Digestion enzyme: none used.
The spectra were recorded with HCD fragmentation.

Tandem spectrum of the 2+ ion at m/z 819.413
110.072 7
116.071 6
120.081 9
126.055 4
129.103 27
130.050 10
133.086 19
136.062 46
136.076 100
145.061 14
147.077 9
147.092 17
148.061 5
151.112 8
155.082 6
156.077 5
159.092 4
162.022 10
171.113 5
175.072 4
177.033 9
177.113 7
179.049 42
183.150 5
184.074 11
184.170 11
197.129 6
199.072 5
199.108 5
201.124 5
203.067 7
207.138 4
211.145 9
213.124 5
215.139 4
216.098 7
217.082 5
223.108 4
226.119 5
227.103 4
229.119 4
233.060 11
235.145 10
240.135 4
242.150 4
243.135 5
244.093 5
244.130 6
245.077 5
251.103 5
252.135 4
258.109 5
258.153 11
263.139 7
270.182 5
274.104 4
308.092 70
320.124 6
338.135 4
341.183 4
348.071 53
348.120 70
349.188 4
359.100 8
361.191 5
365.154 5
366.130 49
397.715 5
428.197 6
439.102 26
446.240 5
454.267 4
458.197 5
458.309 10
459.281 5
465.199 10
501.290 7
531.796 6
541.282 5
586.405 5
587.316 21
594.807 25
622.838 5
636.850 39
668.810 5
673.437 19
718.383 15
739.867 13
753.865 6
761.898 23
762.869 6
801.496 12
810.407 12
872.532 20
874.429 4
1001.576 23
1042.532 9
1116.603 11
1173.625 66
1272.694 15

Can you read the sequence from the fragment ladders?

The precursor's neutral mass is 1636.811 Da, given m/z 819.413 and charge 2+.

The y series goes from the C-terminus, and its starting value is water plus a proton (19.018):
y(n) 458.309: +439.291 = an unread stretch
y(n) 586.405: +128.096 = K
y(n) 673.437: +87.032 = S
y(n) 801.496: +128.059 = Q
y(n) 872.532: +71.036 = A
y(n) 1001.576: +129.044 = E
y(n) 1116.603: +115.027 = D
y(n) 1173.625: +57.022 = G
y(n) 1272.694: +99.069 = V
Last y -> MH+ (whole peptide): 365.12 = an unread stretch

From the N-terminus, the b series, with one proton (1.007) as its origin:
b2 203.067: +202.060 = possibly A + M, or C + V, or D + S
b3 366.130: +163.063 = Y
b4 465.199: +99.069 = V

What the steps support is <gap 202.060>YVGDEAQSK<gap 439.291>; they leave the rest open.

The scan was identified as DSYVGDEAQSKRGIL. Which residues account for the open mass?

202.060: DS, 202.059 by calculation
439.291: RGIL, 439.291 by calculation
Calculated mass 1636.806 Da; observed 1636.811 Da.

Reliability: 99%
Fragment assignments: 136.08 is imm Y | 171.11 is int(GI) | 175.07 is a2+ | 203.07 is b2+ | 216.10 is int(QS) | 217.08 is int(DE-CO) | 223.11 is int(SY-CO) | 235.15 is int(YV-CO) | 245.08 is int(DE) | 251.10 is int(SY) | 263.14 is int(YV) | 338.14 is a3+ | 348.12 is b3-H2O+ | 366.13 is b3+ | 458.31 is y4+ | 465.20 is b4+ | 501.29 is y9++ | 586.41 is y5+ | 587.32 is y11++ | 636.85 is y12++ | 668.81 is b12++ | 673.44 is y6+ | 718.38 is y13++ | 753.87 is b14++ | 761.90 is y14++ | 801.50 is y7+ | 810.41 is precursor-H2O++ | 872.53 is y8+ | 1001.58 is y9+ | 1116.60 is y10+ | 1173.63 is y11+ | 1272.69 is y12+